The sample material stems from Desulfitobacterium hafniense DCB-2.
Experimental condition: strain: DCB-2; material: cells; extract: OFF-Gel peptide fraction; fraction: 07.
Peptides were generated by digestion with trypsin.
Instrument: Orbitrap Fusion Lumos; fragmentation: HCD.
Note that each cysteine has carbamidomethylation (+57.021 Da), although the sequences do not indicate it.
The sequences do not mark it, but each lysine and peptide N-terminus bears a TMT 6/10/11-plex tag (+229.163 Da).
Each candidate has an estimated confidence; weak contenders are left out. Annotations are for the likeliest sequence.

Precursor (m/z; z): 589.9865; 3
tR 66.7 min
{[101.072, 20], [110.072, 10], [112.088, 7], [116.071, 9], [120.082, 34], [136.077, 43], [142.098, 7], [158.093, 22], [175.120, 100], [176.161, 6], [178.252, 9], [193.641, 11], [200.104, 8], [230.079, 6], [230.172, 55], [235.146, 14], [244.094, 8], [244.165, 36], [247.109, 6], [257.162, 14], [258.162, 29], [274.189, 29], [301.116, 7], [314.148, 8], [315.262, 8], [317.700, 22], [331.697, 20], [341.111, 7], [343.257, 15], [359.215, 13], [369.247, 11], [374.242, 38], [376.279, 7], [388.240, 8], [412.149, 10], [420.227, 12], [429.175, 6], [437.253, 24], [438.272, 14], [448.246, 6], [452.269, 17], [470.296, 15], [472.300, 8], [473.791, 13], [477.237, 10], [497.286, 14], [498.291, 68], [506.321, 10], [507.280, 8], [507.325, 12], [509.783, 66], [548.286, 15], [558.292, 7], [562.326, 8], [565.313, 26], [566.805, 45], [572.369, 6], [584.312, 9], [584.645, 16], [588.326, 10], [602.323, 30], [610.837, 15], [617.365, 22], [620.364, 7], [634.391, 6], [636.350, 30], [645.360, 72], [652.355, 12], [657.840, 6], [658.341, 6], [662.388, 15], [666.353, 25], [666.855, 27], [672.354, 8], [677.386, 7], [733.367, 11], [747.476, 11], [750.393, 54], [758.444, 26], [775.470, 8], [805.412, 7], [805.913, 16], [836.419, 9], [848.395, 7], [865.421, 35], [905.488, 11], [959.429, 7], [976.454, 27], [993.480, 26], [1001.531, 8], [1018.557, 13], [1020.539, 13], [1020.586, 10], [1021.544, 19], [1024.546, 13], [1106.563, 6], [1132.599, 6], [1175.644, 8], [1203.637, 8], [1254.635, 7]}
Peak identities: 101.072 = Imm-Q | 112.088 = Imm-R-NH3 | 120.082 = Imm-F | 136.077 = Imm-Y | 158.093 = y1-NH3 | 175.120 = y1 | 193.641 = b1^2+ | 200.104 = int(AQ) | 230.079 = int(DN) | 230.172 = whole tag | 244.094 = int(QD) | 257.162 = y2-NH3 | 258.162 = b2^2+ | 274.189 = y2 | 301.116 = int(DNA) | 314.148 = int(NAQ) | 331.697 = b3^2+ | 388.240 = b4^2+ | 420.227 = y3-NH3 | 429.175 = int(QDNA) | 437.253 = y3 | 452.269 = b5^2+ | 498.291 = b2-NH3 | 509.783 = b6^2+ | 548.286 = y4-NH3 | 558.292 = b7-NH3^2+ | 565.313 = y4 | 566.805 = b7^2+ | 584.312 = parent-NH3^3+ | 584.645 = parent-NH3^3+ 13C | 602.323 = b8^2+ | 634.391 = a3 | 636.350 = y5 | 645.360 = b3-NH3 | 657.840 = b9-NH3^2+ | 658.341 = b9-NH3^2+ 13C | 662.388 = b3 | 666.353 = b9^2+ | 666.855 = b9^2+ 13C | 733.367 = y6-NH3 | 747.476 = a4 | 750.393 = y6 | 758.444 = b4-NH3 | 775.470 = b4 | 848.395 = y7-NH3 | 865.421 = y7 | 976.454 = y8-NH3 | 993.480 = y8 | 1001.531 = b6-NH3 | 1018.557 = b6 | 1106.563 = y9 | 1132.599 = b7 | 1175.644 = a8 | 1203.637 = b8
Rank 1: REFIQDNAQYVR
P(correct): 99%
Elemental formula: C75[13C]4H123N22[15N]O23
Precursor error: +6.2 ppm
Share of listed intensity explained: 69%
Backbone bonds with an ion: 11 of 11
Source protein: DNA gyrase subunit B (gyrB, B8FXX0)
Neutral mass: 1766.938 Da
Residues whose order the peaks leave open: none